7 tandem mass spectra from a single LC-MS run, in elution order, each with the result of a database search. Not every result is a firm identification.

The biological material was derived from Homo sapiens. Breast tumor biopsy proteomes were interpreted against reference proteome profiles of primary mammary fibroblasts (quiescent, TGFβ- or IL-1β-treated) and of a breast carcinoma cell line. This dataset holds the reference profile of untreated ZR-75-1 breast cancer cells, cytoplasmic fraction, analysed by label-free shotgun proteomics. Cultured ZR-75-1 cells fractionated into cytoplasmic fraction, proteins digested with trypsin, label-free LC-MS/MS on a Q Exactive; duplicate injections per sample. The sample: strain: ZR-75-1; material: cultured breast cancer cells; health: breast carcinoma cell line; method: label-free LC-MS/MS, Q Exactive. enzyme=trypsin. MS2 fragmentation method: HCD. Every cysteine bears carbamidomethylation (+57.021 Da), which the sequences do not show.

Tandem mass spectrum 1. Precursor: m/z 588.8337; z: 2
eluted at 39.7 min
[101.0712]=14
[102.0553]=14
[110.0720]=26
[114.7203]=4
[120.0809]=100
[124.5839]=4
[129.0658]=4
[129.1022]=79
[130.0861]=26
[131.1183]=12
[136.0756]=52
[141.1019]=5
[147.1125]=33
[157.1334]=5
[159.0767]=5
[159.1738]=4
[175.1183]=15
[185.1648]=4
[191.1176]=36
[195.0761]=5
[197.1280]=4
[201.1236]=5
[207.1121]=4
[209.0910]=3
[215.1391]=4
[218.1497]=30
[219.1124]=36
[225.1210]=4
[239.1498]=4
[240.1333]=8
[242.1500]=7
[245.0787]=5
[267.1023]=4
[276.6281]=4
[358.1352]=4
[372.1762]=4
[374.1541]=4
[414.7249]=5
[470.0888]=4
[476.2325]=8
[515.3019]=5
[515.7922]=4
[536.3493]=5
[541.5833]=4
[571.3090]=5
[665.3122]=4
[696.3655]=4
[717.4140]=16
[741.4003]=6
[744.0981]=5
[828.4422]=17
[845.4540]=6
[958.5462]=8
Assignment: FALQKLEEAK (99%)
Bond coverage: 6 of 9
Taxon: Homo sapiens
Neutral mass: 1175.653 Da
Ions assigned: 101.0712 immonium Q; 102.0553 immonium E; 120.0809 immonium F; 129.1022 y1-H2O; 130.0861 y1-NH3; 147.1125 y1; 191.1176 a2; 201.1236 y2-NH3; 218.1497 y2; 219.1124 b2; 242.1500 LQ internal; 372.1762 LEE internal; 414.7249 y7-NH3²⁺; 476.2325 y4; 515.3019 y9²⁺; 571.3090 y5-H2O; 717.4140 y6; 828.4422 y7-NH3; 958.5462 y8

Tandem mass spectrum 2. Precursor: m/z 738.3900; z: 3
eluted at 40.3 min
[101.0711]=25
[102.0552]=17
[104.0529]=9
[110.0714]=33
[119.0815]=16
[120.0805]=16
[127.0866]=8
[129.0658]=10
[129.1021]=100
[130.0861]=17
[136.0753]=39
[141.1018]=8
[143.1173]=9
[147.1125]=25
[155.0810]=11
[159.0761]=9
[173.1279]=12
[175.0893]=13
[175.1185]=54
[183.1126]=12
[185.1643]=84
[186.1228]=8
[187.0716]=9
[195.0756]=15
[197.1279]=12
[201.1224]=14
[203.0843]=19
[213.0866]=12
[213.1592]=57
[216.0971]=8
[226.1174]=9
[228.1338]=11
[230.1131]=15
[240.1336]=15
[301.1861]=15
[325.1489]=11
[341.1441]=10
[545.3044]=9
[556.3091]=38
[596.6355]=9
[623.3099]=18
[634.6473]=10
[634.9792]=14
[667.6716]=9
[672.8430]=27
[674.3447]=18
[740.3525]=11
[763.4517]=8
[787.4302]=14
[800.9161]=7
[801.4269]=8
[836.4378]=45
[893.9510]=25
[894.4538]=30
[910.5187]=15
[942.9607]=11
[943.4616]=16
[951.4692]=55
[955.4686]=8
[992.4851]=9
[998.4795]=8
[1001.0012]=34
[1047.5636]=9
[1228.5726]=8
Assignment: VLVN[Deamidated]DAQKVTEGQQERLER (90%)
Bond coverage: 8 of 18
Taxon: Homo sapiens
Neutral mass: 2212.148 Da
Ions assigned: 101.0711 immonium Q; 102.0552 immonium E; 175.1185 y1; 185.1643 a2; 213.1592 b2; 623.3099 y10²⁺; 634.6473 y16³⁺; 634.9792 y16³⁺ iso1; 667.6716 y17³⁺; 672.8430 y11²⁺; 800.9161 y13²⁺; 836.4378 y14²⁺; 893.9510 y15²⁺; 894.4538 y15²⁺ iso1; 942.9607 y16-NH3²⁺; 943.4616 y16-NH3²⁺ iso1; 951.4692 y16²⁺; 992.4851 y17-NH3²⁺; 1001.0012 y17²⁺; 1228.5726 y10-NH3

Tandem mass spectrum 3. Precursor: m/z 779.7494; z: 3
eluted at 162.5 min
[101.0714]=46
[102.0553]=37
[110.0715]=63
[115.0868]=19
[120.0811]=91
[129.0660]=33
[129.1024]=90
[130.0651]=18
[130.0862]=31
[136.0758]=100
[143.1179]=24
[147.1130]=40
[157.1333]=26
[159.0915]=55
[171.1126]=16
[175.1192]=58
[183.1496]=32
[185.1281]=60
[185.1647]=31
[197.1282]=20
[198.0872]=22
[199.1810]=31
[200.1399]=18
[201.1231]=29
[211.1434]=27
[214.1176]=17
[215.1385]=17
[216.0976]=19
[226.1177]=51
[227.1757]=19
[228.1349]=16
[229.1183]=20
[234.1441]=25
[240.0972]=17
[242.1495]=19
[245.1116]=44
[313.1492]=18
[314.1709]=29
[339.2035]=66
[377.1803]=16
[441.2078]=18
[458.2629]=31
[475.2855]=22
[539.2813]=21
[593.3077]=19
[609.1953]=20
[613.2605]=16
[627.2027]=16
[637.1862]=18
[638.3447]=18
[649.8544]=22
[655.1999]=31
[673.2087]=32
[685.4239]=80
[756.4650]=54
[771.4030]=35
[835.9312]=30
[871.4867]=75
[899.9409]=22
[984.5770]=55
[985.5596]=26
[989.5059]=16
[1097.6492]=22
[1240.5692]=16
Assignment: LAEPQSQGN[Deamidated]SQVLLDAPIQLSK (45%); or LAEPQSQGNSQ[Deamidated]VLLDAPIQLSK (30%); or LAEPQSQ[Deamidated]GNSQVLLDAPIQLSK (20%)
Taxon: Homo sapiens
Neutral mass: 2336.226 Da
Ions assigned under the best match: 101.0714 immonium Q; 102.0553 immonium E; 129.1024 y1-H2O; 130.0862 y1-NH3; 147.1130 y1; 157.1333 a2; 185.1281 b2; 234.1441 y2; 313.1492 PQS internal; 314.1709 b3; 339.2035 PIQ internal; 441.2078 PQSQ internal; 458.2629 y4-NH3; 475.2855 y4; 539.2813 b5; 613.2605 PQSQGN[Deamidated] internal; 685.4239 y6; 756.4650 y7; 871.4867 y8; 984.5770 y9; 1097.6492 y10; 1240.5692 b12

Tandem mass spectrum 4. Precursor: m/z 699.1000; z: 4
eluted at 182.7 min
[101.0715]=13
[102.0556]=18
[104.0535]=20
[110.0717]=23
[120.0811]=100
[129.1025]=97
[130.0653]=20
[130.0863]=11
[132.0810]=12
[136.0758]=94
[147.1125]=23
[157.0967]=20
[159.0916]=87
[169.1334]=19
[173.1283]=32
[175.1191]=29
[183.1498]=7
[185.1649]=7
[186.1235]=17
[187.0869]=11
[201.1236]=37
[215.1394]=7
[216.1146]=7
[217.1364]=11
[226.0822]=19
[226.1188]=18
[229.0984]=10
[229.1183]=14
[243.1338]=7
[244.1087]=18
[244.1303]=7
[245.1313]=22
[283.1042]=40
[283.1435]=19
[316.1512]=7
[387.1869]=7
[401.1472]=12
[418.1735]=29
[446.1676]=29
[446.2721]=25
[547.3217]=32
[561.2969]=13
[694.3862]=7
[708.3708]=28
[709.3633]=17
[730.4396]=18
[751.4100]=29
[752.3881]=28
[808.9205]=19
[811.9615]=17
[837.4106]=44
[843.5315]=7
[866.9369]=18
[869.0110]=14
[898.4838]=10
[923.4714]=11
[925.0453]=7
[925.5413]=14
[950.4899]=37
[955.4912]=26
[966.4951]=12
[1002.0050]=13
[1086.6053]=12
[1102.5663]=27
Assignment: VGWSTMQASLDLGTDKFGFGFGGTGKK selected as M+1 (90%)
Bond coverage: 12 of 26
Taxon: Homo sapiens
Neutral mass: 2792.371 Da (M+1 peak)
Ions assigned: 101.0715 immonium Q; 104.0535 immonium M; 120.0811 immonium F; 129.1025 a2; 130.0863 y1-NH3; 147.1125 y1; 157.0967 b2; 159.0916 immonium W; 173.1283 SL-CO internal; 186.1235 GK internal; 201.1236 SL internal; 216.1146 GW-CO internal; 229.1183 LD internal; 244.1087 GW internal; 244.1303 DK internal; 316.1512 SLD internal; 387.1869 ASLD internal; 418.1735 MQAS internal; 547.3217 y6; 694.3862 y7; 751.4100 y8; 752.3881 y15²⁺; 808.9205 y16²⁺; 837.4106 b16-NH3²⁺; 898.4838 y9; 955.4912 y10; 966.4951 y19²⁺; 1002.0050 y20²⁺; 1102.5663 y11

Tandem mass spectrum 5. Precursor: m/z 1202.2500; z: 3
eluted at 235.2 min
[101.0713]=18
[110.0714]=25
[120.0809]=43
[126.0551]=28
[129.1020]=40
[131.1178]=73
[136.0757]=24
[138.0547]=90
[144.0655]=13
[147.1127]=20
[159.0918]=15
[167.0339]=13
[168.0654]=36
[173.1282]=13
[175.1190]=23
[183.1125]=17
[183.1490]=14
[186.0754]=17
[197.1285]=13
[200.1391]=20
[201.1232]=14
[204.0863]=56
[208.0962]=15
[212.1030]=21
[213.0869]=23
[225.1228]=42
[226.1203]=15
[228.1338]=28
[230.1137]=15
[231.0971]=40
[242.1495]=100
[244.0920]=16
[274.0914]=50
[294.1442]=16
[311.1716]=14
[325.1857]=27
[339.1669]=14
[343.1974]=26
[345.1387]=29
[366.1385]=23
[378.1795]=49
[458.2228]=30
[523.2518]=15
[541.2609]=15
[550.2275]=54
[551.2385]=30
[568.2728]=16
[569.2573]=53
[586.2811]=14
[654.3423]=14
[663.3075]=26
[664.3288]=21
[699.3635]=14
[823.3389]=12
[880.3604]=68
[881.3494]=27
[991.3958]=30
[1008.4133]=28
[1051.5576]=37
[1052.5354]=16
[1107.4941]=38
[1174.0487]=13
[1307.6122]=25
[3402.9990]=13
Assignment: LQTENLQSLTEGLLGATHDFQSIVQGCLGDCAK selected as M+1 (50%); or LQTENLQ[Deamidated]SLTEGLLGATHDFQSIVQGCLGDCAK (35%); or none of these (15%)
Taxon: Homo sapiens
Neutral mass: 3603.728 Da (M+1 peak)
Ions assigned under the best match: 101.0713 immonium Q; 110.0714 immonium H; 120.0809 immonium F; 129.1020 y1-H2O; 147.1127 y1; 200.1391 y2-H2O; 201.1232 y2-NH3; 212.1030 QT-H2O internal; 213.0869 TE-H2O internal; 225.1228 b2-NH3; 228.1338 NL internal; 230.1137 QT internal; 231.0971 TE internal; 242.1495 b2; 244.0920 EN internal; 325.1857 b3-H2O; 343.1974 b3; 345.1387 TEN internal; 378.1795 y3; 458.2228 TENL internal; 550.2275 y5; 568.2728 b5-H2O; 569.2573 b5-NH3; 586.2811 b5; 663.3075 y6; 699.3635 b6; 823.3389 y7; 880.3604 y8; 991.3958 y9-NH3; 1008.4133 y9; 1107.4941 y10; 1174.0487 y22²⁺; 1307.6122 y12

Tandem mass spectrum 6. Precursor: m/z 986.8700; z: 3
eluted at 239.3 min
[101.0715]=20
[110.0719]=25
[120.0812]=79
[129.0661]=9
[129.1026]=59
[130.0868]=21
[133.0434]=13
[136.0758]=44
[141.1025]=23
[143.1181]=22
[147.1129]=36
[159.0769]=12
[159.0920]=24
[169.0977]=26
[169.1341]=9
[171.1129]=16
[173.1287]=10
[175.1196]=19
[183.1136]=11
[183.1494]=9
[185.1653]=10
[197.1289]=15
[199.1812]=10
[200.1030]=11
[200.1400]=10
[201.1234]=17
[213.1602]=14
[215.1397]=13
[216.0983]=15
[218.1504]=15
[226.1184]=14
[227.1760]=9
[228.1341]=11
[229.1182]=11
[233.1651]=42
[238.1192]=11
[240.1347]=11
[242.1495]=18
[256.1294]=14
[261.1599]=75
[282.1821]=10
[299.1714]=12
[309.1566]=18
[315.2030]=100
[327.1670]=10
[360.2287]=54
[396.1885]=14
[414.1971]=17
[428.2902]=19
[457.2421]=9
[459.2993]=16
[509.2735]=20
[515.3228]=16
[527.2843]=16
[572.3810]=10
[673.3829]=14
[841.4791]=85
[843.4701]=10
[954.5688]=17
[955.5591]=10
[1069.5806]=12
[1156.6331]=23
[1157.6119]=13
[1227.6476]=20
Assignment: FLVVLNFGDVGLSAGLQASDLPASASLPAK selected as M+1 (65%); or FLVVLN[Deamidated]FGDVGLSAGLQASDLPASASLPAK (15%); or FLVVLNFGDVGLSAGLQ[Deamidated]ASDLPASASLPAK (10%)
Taxon: Homo sapiens
Neutral mass: 2957.588 Da (M+1 peak)
Ions assigned under the best match: 101.0715 immonium Q; 120.0812 immonium F; 129.0661 AG internal; 129.1026 y1-H2O; 130.0868 y1-NH3; 141.1025 PA-CO internal; 143.1181 GL-CO internal; 147.1129 y1; 159.0769 SA internal; 169.0977 PA internal; 171.1129 GL internal; 185.1653 LV-CO internal; 200.1030 QA internal; 200.1400 y2-H2O; 201.1234 y2-NH3; 213.1602 LV internal; 216.0983 SAG internal; 218.1504 y2; 228.1341 LN internal; 229.1182 DL internal; 233.1651 a2; 238.1192 PAS-H2O internal; 242.1495 LQ internal; 256.1294 PAS internal; 261.1599 b2; 282.1821 LPA internal; 299.1714 GLQ internal; 315.2030 y3; 327.1670 PASA internal; 360.2287 b3; 414.1971 PASAS internal; 428.2902 y4; 459.2993 b4; 515.3228 y5; 527.2843 PASASL internal; 572.3810 b5; 673.3829 y7; 841.4791 y9; 954.5688 y10; 1069.5806 y11; 1156.6331 y12; 1227.6476 y13

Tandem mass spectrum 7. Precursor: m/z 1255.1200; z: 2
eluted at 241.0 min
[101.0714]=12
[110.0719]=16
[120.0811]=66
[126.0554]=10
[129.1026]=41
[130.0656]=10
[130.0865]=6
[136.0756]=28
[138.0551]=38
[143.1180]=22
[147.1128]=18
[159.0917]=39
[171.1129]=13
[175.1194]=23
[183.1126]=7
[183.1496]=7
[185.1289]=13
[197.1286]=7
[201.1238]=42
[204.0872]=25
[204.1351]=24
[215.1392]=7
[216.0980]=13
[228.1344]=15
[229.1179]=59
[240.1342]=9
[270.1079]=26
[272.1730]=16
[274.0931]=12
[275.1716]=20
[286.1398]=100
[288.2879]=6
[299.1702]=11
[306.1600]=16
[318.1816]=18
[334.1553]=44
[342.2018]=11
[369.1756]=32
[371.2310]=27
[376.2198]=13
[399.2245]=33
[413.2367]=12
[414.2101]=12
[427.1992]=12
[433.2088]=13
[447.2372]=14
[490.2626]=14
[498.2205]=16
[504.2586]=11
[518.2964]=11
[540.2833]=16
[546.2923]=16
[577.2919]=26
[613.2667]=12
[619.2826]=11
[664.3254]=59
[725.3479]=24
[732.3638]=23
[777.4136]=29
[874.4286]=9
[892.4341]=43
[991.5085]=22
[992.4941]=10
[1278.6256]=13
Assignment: DLGIFWLN[Deamidated]AAETWVDISSNTAGK (85%); or DLGIFWLNAAETWVDISSNTAGK selected as M+1 (15%)
Bond coverage: 16 of 22
Taxon: Homo sapiens
Neutral mass: 2508.225 Da
Ions assigned under the best match: 120.0811 immonium F; 129.1026 y1-H2O; 130.0865 y1-NH3; 143.1180 LG-CO internal; 147.1128 y1; 159.0917 immonium W; 171.1129 LG internal; 201.1238 a2; 204.1351 y2; 216.0980 NT internal; 229.1179 b2; 275.1716 y3; 286.1398 b3; 306.1600 FW-CO internal; 318.1816 GIF internal; 334.1553 FW internal; 371.2310 a4; 376.2198 y4; 399.2245 b4; 447.2372 IFW internal; 490.2626 y5; 504.2586 GIFW internal; 518.2964 a5; 546.2923 b5; 577.2919 y6; 664.3254 y7; 732.3638 b6; 777.4136 y8; 874.4286 y9-H2O; 892.4341 y9; 991.5085 y10; 1278.6256 y12